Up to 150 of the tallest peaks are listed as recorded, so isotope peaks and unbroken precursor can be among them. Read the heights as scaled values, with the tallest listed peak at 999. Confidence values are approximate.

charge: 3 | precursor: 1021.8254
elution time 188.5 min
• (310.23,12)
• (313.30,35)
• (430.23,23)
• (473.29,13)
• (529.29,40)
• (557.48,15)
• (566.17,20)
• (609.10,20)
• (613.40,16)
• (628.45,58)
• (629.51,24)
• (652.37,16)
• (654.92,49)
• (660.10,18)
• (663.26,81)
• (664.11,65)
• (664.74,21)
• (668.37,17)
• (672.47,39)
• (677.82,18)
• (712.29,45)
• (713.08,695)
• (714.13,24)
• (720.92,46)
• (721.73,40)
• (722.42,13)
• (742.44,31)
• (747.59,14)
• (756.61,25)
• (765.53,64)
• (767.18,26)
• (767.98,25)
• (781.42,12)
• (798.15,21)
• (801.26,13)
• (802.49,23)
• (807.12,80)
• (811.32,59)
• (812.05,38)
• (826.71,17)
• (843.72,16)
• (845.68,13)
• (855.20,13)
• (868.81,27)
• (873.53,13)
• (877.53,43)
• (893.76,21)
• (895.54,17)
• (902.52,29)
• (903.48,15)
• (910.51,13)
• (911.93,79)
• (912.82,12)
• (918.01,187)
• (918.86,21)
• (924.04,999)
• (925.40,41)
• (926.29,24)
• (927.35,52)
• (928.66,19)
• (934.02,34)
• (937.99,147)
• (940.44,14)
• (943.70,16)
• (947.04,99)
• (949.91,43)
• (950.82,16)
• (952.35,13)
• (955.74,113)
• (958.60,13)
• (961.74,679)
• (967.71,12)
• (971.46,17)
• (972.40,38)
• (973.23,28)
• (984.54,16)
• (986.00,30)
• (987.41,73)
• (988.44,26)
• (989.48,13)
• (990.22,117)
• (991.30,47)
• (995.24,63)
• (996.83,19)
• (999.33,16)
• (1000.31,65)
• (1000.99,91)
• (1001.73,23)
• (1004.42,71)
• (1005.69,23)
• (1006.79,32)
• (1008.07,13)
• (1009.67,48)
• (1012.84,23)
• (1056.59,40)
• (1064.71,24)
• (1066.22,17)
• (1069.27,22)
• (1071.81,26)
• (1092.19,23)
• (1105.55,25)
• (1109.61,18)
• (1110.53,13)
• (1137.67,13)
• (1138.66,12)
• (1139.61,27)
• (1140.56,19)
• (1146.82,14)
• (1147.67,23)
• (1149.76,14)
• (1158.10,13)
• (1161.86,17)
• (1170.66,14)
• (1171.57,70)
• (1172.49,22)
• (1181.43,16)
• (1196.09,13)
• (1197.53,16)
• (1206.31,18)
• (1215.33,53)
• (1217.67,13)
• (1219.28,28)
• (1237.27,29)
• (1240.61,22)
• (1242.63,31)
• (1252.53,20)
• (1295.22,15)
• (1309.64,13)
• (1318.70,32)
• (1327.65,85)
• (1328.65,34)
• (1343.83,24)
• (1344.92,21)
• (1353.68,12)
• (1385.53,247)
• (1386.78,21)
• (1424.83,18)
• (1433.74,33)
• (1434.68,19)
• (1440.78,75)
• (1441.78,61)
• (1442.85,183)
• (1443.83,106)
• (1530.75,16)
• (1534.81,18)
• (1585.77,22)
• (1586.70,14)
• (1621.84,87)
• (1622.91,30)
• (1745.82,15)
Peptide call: [TMT6plex]-TVVVNC[Carbamidomethyl]NPETVSTDFDEC[Carbamidomethyl]DK[TMT6plex]LY
Estimated confidence: 90%
PTMs: a TMT 6/10/11-plex tag on the N-terminus, carbamidomethylation on C6, carbamidomethylation on C18 and a TMT 6/10/11-plex tag on K20
Formula: C126[13C]8H209N29[15N]2O46S2
Monoisotopic mass: 3062.4618 Da
Mass error: -2.4 ppm
Share of listed intensity explained: 51%
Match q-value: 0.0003
Protein: Carbamoyl-phosphate synthase [ammonia], mitochondrial (Cps1, P07756)
Termini: one end was not made by the enzyme
Explained peaks:
- y6, 1056.59
- y7, 1171.57
- y8, 1318.70
- y9, 1433.74
- y11, 1621.84
- b2, 430.23
- b4, 628.45
- b5, 742.44
- b9, 1242.63
- b10, 1343.83
- b11, 1442.85
- b12++, 765.53
- b15++, 947.04
- b17++, 1069.27
- b20++, 1385.53
- b20+++, 924.04
- b21+++, 961.74
- b11-H2O++, 713.08
- b13-H2O++, 807.12
- b15-H2O++, 937.99
- b4 M+1, 629.51
- y7 M+1, 1172.49
- b10 M+1, 1344.92
- y9 M+1, 1434.68
- b11 M+1, 1443.83
- y11 M+1, 1622.91

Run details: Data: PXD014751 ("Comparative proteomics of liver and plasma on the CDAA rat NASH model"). In terms of species, the sample is from Rattus norvegicus. Recorded for this sample: strain: Han Wistar (RjHan:WI); time: 12 weeks on diet; diet: CDAA and CSAA animals mixed in one TMT plex. Proteins were proteolysed with trypsin. Peptides were fragmented with CID and the spectra were recorded on Orbitrap Fusion Lumos. Expect fragment mass errors of up to 0.5 m/z.